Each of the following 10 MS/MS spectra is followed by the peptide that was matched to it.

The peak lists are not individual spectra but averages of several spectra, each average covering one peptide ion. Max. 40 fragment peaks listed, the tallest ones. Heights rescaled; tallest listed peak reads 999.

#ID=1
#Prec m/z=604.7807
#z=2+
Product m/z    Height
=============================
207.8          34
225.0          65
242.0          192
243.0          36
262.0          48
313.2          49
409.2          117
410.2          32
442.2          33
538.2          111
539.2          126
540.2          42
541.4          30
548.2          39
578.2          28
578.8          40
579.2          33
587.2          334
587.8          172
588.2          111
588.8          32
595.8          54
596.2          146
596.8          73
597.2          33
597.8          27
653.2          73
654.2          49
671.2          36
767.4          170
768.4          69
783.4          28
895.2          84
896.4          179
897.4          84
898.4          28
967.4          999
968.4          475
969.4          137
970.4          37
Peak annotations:
  262.0 y2
  409.2 y3
  538.2 y4
  767.4 y6
  896.4 y7
  967.4 y8
  548.2 y9++
  242.0 b2
  313.2 b3
  442.2 b4
  671.2 b6
  225.0 b2-NH3
  539.2 b5-NH3
  783.4 b7-NH3
  595.8 parent-H2O++
  410.2 y3 iso1
  540.2 b5-NH3 iso1
  768.4 y6 iso1
  897.4 y7 iso1
  968.4 y8 iso1
Possible identities:
1. LQAENDEFSR (prob. 99%)
Backbone bonds with an ion: 7 of 9

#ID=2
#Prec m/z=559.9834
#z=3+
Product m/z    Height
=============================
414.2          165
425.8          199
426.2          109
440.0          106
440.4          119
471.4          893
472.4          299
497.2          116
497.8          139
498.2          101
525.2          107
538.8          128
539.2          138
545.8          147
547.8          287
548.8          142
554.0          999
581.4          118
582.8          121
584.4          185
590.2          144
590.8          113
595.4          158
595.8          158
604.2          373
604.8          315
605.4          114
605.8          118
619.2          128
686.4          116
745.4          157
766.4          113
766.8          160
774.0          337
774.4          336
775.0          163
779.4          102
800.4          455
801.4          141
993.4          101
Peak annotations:
  414.2 y4
  471.4 y5
  584.4 y6
  800.4 y8
  745.4 y14++
  774.0 y15++
  779.4 b7
  440.0 b8++
  993.4 b9
  547.8 b10++
  604.2 b11++
  766.8 b15++
  554.0 parent-H2O+++
  472.4 y5 iso1
  801.4 y8 iso1
Possible identities:
1. MGLVHQLVDTLGPGLK (prob. 99%)
Backbone bonds with an ion: 9 of 15

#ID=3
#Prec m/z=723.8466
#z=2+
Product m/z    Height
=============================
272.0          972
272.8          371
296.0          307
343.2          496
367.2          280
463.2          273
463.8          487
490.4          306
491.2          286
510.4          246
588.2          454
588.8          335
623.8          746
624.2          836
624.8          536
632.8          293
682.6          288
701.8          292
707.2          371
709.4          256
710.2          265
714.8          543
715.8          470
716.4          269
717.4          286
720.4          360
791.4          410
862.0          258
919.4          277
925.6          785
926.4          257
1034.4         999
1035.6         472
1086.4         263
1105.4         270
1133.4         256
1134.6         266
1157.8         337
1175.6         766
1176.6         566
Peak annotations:
  272.0 y2
  343.2 y3
  490.4 y4
  720.4 y6
  791.4 y7
  919.4 y8
  1034.4 y9
  1133.4 y10
  624.2 y11++
  1175.6 b11
  510.4 b5-H2O
  709.4 b7-H2O
  1086.4 b10-H2O
  714.8 parent-H2O++
  1035.6 y9 iso1
  1176.6 b11 iso1
Possible identities:
1. EALVDQADDFAPR (prob. 99%)
Backbone bonds with an ion: 9 of 12

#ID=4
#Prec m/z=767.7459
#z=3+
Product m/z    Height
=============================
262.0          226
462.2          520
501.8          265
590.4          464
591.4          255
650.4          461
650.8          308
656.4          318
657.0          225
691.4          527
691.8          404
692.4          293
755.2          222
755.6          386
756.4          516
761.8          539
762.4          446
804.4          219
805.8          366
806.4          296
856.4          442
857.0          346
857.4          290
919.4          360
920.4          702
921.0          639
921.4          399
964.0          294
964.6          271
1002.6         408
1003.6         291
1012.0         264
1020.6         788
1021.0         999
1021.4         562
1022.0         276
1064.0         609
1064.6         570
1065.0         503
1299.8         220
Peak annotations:
  262.0 y2
  462.2 y4
  590.4 y5
  691.4 y6
  804.4 y7
  919.4 y8
  1299.8 y12
  650.4 y12++
  1002.6 b10
  501.8 b10++
  656.4 b13++
  691.8 b14++
  805.8 b16++
  856.4 b17++
  920.4 b18++
  964.0 b19++
  1021.0 b20++
  1064.0 b21++
  755.2 y14-H2O++
  1012.0 b20-H2O++ or b20-NH3++
  761.8 parent-H2O+++
  1003.6 b10 iso1
Possible identities:
1. KQGGLGSM(+15.99)NIPLVADLTQSISR (prob. 90%)
Backbone bonds with an ion: 10 of 21

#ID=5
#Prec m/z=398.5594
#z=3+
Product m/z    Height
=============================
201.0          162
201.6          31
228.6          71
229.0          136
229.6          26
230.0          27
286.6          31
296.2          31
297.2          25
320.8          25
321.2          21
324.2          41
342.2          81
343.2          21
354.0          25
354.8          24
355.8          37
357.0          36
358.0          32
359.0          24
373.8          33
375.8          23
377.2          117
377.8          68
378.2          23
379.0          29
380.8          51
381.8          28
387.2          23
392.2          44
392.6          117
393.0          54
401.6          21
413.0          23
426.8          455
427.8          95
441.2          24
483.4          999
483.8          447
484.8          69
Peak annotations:
  377.2 y6++
  426.8 y7++
  483.4 y8++
  229.0 b2
  342.2 b3
  441.2 b4
  201.0 a2
Possible identities:
1. DLIVLNDVHR (prob. 90%)
Backbone bonds with an ion: 3 of 9

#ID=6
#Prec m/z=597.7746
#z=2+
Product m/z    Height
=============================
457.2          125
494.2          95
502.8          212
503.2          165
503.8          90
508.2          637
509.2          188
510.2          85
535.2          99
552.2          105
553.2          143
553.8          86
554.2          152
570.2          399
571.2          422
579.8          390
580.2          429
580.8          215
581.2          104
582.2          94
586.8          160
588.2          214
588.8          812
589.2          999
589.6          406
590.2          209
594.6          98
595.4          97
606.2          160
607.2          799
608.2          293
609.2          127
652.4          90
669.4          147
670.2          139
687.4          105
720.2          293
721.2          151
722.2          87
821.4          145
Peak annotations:
  508.2 y4
  607.2 y5
  821.4 y7
  588.2 b6
  570.2 b6-H2O
  571.2 b6-NH3
  588.8 parent-H2O++
  509.2 y4 iso1
  608.2 y5 iso1
Possible identities:
1. GDSNTIVC(+57.02)NSK (prob. 90%)
Backbone bonds with an ion: 3 of 10

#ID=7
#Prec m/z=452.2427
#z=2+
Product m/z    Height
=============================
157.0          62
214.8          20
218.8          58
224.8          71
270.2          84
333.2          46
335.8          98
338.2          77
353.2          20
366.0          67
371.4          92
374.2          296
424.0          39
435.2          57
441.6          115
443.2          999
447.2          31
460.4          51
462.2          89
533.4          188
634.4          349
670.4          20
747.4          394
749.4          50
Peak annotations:
  333.2 y3
  462.2 y4
  533.4 y5
  634.4 y6
  747.4 y7
  374.2 y7++
  424.0 y8++
  157.0 b2
  270.2 b3
  371.4 b4
  353.2 b4-H2O
  443.2 parent-H2O++
Possible identities:
1. GVLTAEDAK (prob. 99%)
Backbone bonds with an ion: 6 of 8

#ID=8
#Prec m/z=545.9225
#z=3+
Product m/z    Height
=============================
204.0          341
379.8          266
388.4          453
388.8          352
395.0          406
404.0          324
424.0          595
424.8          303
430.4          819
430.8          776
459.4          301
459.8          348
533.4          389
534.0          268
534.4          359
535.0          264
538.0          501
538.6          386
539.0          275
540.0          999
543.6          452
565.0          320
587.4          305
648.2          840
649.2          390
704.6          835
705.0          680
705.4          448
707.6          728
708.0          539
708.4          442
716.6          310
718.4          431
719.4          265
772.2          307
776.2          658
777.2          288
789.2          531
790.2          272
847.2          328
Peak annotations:
  204.0 y2
  404.0 y4
  533.4 y5
  648.2 y6
  776.2 y7
  388.8 y7++
  847.2 y8
  424.0 y8++
  459.8 y9++
  704.6 y13++
  789.2 b7
  395.0 b7++
  430.8 b8++
  716.6 b13++
  379.8 y7-H2O++
  540.0 parent-H2O+++
  649.2 y6 iso1
  777.2 y7 iso1
  790.2 b7 iso1
Possible identities:
1. NLTEEMAAQDESIGK (prob. 99%)
Backbone bonds with an ion: 8 of 14

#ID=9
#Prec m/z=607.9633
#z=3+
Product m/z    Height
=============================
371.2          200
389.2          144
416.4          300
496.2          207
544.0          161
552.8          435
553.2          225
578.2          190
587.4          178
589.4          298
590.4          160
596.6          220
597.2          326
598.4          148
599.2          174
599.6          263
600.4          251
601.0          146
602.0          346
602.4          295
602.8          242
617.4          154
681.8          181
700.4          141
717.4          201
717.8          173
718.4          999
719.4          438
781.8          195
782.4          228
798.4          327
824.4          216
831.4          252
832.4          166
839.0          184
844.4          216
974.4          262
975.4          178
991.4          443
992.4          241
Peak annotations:
  389.2 y3
  589.4 y5
  718.4 y6
  831.4 y7
  416.4 y7++
  798.4 y14++
  844.4 b8
  991.4 b9
  496.2 b9++
  552.8 b10++
  617.4 b11++
  681.8 b12++
  717.4 b13++
  781.8 b14++
  371.2 y3-H2O
  544.0 b10-H2O++
  700.4 b6 or y6-H2O
  602.0 parent-H2O+++
  719.4 y6 iso1
  832.4 y7 iso1
  992.4 b9 iso1
Possible identities:
1. IIDEDNSGFIEEAELK (prob. 90%)
Backbone bonds with an ion: 8 of 15

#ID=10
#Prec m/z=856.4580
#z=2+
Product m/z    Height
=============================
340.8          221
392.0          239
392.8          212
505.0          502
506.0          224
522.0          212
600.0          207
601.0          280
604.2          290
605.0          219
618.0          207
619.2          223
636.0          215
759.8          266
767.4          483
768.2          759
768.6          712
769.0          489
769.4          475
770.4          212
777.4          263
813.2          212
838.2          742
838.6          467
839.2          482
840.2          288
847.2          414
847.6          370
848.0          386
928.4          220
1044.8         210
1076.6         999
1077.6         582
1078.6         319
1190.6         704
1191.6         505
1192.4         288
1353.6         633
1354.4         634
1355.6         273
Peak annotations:
  392.0 y3
  505.0 y4
  604.2 y5
  767.4 y6
  1076.6 y9
  1190.6 y10
  1353.6 y11
  777.4 y13++
  522.0 b5
  636.0 b6
  619.2 b6-NH3
  928.4 b9-NH3
  847.2 parent-H2O++
  506.0 y4 iso1
  1077.6 y9 iso1
  1191.6 y10 iso1
Possible identities:
1. ASTVYNPVIYVLMNK (prob. 99%)
Backbone bonds with an ion: 8 of 14
Protein: Opsin-1, short-wave-sensitive 2 (opn1sw2, Q9W6A8)
Residues: 304-318
Species: Danio rerio

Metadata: Sample organism: Danio rerio. Fragmentation was done with CID. The fragment scans are low resolution (about ±0.5 m/z).